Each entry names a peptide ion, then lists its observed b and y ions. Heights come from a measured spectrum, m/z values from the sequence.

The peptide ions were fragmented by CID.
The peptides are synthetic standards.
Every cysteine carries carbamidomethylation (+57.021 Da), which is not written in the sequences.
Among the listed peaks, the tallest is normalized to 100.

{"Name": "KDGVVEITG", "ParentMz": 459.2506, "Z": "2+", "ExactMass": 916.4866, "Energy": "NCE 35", "masses": [421.735, 741.414, 177.087, 499.287, 628.330, 419.214, 400.219, 518.282, 290.171, 842.462, 244.129, 674.372, 301.151, 314.669, 617.350, 789.399, 200.613, 250.147], "heights": [100, 66, 26, 25, 17, 16, 15, 9, 7, 3, 2, 1, 1, 1, 1, 1, 1, 1], "ann": ["b8^2", "b7", "y2", "b5", "b6", "y4", "b4", "y5", "y3", "b8", "b2", "y7", "b3", "b6^2", "y6", "y8", "b4^2", "b5^2"]}

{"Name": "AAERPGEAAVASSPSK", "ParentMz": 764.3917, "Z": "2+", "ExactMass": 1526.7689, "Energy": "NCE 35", "masses": [1197.586, 1023.522, 952.485, 331.198, 1100.558, 1110.554, 628.833, 576.299, 746.404, 853.416, 711.342, 817.441, 428.225, 418.230, 505.262, 1381.671, 675.367, 427.212, 476.746, 782.379, 512.265, 693.355, 234.145, 728.873, 582.299, 550.783, 1003.505, 525.278, 555.781, 272.124, 946.484, 391.693, 691.339, 599.297, 1294.639, 647.823, 1256.659, 1385.702, 409.224, 1456.739, 473.746], "heights": [100, 51, 50, 50, 40, 34, 33, 31, 29, 29, 25, 18, 17, 17, 15, 10, 10, 9, 9, 7, 6, 6, 4, 4, 3, 3, 2, 2, 2, 2, 1, 1, 1, 1, 1, 1, 1, 1, 1, 1, 1], "ann": ["b13", "b11", "b10", "y3", "y12", "b12", "y13^2", "y6", "y8", "b9", "b7", "y9", "b4", "y4", "y5", "b15", "y7", "b9^2", "b10^2", "b8", "b11^2", "y14^2", "y2", "y15^2", "b6", "y12^2", "y11", "b5", "b12^2", "b3", "y10", "b8^2", "b15^2", "b13^2", "b14", "b14^2", "y13", "y14", "y9^2", "y15", "y10^2"]}

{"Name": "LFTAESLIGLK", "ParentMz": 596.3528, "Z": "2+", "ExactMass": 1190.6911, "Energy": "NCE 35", "masses": [931.546, 932.509, 759.461, 261.160, 830.498, 630.419, 317.218, 362.207, 466.277, 875.487, 1045.593, 430.302, 562.287, 543.386, 762.403, 539.811, 433.245, 1078.614, 260.197, 649.319, 380.234, 272.197, 315.713], "heights": [100, 50, 24, 23, 21, 18, 15, 10, 10, 10, 9, 7, 6, 5, 4, 3, 3, 3, 3, 2, 1, 1, 1], "ann": ["y9", "b9", "y7", "b2", "y8", "y6", "y3", "b3", "y9^2", "b8", "b10", "y4", "b5", "y5", "b7", "y10^2", "b4", "y10", "y2", "b6", "y7^2", "y5^2", "y6^2"]}

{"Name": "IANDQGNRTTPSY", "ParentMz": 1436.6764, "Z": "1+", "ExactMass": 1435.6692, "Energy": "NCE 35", "masses": [1023.485, 869.422, 1255.603, 1138.512, 1071.518, 895.427, 970.470, 1252.555, 1323.592, 724.362, 838.405, 713.321, 1168.571, 599.278, 542.257, 467.214, 414.198, 568.261], "heights": [100, 7, 5, 5, 4, 4, 4, 3, 2, 2, 1, 1, 1, 1, 1, 1, 1, 1], "ann": ["y9", "b8", "b12", "y10", "b10", "y8", "b9", "y11", "y12", "y6", "y7", "b7", "b11", "b6", "b5", "y4", "b4", "y5"]}

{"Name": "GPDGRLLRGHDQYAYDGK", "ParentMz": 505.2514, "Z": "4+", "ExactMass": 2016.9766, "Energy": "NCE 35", "masses": [605.624, 434.894, 651.837, 587.807, 480.209, 768.887, 489.248, 204.134, 553.262, 733.368, 716.325, 530.294, 482.225, 512.927, 392.207, 621.975, 483.231, 583.632, 567.281, 850.419, 624.631, 474.897, 270.108, 654.326, 461.764, 319.161, 844.384, 422.695, 433.254, 358.666, 353.865, 277.134, 577.249, 355.203, 564.625, 548.738, 241.616, 242.119, 655.300, 155.081, 711.842, 147.113, 865.500, 709.399, 308.179, 1096.469, 959.411, 846.434, 385.168, 1174.608], "heights": [100, 35, 26, 24, 20, 18, 17, 16, 14, 14, 14, 13, 12, 11, 9, 7, 7, 5, 3, 2, 2, 2, 2, 2, 2, 2, 1, 1, 1, 1, 1, 1, 1, 1, 1, 1, 1, 1, 1, 1, 1, 1, 1, 1, 1, 1, 1, 1, 1, 1], "ann": ["b16^3", "b12^3", "b12^2", "b11^2", "y8^2", "b14^2", "b13^3", "y2", "y5", "b13^2", "y6", "b10^2", "y4", "b14^3", "b11^3", "y16^3", "b5", "y15^3", "b15^3", "b15^2", "b17^3", "y12^3", "b3", "y17^3", "b9^2", "y3", "y7", "y7^2", "b8^2", "y6^2", "b10^3", "y5^2", "y10^2", "b7^2", "y14^3", "y9^2", "y4^2", "b5^2", "y11^2", "b2", "y12^2", "y1", "b8", "b7", "b9^3", "y9", "y8", "y14^2", "y10^3", "b11"]}

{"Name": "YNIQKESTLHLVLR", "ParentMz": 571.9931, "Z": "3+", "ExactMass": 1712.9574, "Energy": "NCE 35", "masses": [500.355, 718.933, 637.414, 278.114, 775.954, 776.394, 387.271, 598.362, 469.793, 662.391, 607.812, 664.354, 1077.557, 938.578, 1067.621, 750.498, 391.198, 519.256, 375.753, 713.888, 964.473, 288.203, 388.701, 770.430, 851.546, 175.119, 426.277, 1195.716, 647.351, 539.282, 863.426, 432.217, 324.179, 1214.616, 1323.774, 194.139, 534.314, 1426.769], "heights": [100, 87, 73, 56, 48, 48, 45, 43, 39, 27, 24, 20, 17, 17, 13, 13, 12, 9, 9, 9, 8, 8, 8, 8, 6, 6, 6, 5, 4, 3, 2, 1, 1, 1, 1, 1, 1, 1], "ann": ["y4", "y12^2", "y5", "b2", "y13^2", "b6", "y3", "y10^2", "y8^2", "y11^2", "b10^2", "b11^2", "b9", "y8", "y9", "y6", "b3", "b4", "y6^2", "b12^2", "b8", "y2", "b6^2", "b13^2", "y7", "y1", "y7^2", "y10", "b5", "b9^2", "b7", "b7^2", "b5^2", "b10", "y11", "y3^2", "y9^2", "b12"]}